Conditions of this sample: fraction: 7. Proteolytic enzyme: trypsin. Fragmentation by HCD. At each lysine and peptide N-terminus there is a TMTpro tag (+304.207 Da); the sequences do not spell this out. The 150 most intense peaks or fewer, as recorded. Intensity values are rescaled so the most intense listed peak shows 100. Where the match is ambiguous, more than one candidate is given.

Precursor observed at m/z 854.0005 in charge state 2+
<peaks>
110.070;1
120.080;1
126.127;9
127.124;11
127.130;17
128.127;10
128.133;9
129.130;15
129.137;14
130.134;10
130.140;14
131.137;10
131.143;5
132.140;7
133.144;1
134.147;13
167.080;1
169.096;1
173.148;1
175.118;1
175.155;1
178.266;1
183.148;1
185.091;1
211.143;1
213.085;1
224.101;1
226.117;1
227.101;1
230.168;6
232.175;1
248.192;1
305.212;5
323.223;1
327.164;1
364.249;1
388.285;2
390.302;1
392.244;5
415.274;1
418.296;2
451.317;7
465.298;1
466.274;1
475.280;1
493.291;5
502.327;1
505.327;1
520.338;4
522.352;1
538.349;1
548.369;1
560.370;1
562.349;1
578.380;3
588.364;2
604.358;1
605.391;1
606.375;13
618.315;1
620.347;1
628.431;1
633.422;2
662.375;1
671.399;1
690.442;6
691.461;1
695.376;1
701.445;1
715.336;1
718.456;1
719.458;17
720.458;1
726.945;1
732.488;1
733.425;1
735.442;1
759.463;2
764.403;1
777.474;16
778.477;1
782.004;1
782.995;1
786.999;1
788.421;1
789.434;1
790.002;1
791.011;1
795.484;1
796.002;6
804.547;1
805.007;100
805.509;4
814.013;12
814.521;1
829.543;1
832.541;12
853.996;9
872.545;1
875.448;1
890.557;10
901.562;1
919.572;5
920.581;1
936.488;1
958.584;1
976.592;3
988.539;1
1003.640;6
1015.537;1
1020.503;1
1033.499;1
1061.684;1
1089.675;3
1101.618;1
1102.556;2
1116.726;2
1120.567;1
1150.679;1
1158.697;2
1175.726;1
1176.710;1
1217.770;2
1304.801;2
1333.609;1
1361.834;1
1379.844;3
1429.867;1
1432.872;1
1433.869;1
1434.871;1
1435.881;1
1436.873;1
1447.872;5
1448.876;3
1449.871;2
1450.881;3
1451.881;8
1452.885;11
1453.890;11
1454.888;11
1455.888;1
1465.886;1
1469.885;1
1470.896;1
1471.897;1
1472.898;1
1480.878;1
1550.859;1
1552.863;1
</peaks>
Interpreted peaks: y1+ = 451.317 | y2+ = 618.315 | y4+ = 788.421 | y5+ = 875.448 | y6+ = 988.539 | y7+ = 1101.618 | b1+ = 392.244 | b2+ = 493.291 | b3+ = 606.375 | b4+ = 719.458 | b5+ = 832.541 | b6+ = 919.572 | b7+ = 976.592 | b8+ = 1089.675 | y2-H3PO4+ = 520.338 | y3-H3PO4+ = 633.422 | y4-H3PO4+ = 690.442 | y5-H3PO4+ = 777.474 | y6-H3PO4+ = 890.557 | y7-H3PO4+ = 1003.640 | y7-H3PO4++ = 502.327 | y8-H3PO4+ = 1116.726 | y9-H3PO4+ = 1217.770 | b2-H2O+ = 475.280 | b3-H2O+ = 588.364 | b4-H2O+ = 701.445 | b6-H2O+ = 901.562 | b7-H2O+ = 958.584 | b9-H3PO4+ = 1158.697 | a1+ = 364.249 | a2+ = 465.298 | a3+ = 578.380 | a4+ = 691.461 | a5+ = 804.547 | a8+ = 1061.684 | parent-H3PO4++ = 805.007 | parent++ = 853.996 | intact tag = 305.212 | reporter = 126.127 | reporter = 127.124 | reporter = 127.130 | reporter = 128.127 | reporter = 128.133 | reporter = 129.130 | reporter = 129.137 | reporter = 130.134 | reporter = 130.140 | reporter = 131.137 | reporter = 131.143 | reporter = 132.140 | reporter = 133.144 | reporter = 134.147 | b4+ iso1 = 720.458 | y5-H3PO4+ iso1 = 778.477 | parent-H3PO4++ iso1 = 805.509 | b6+ iso1 = 920.581
Rank 1: STIIISGIS(+79.97)K
Reliability: firm, 99%
Alternatives: none in contention
Precursor error: -0.7 ppm | Neutral mass: 1705.986 Da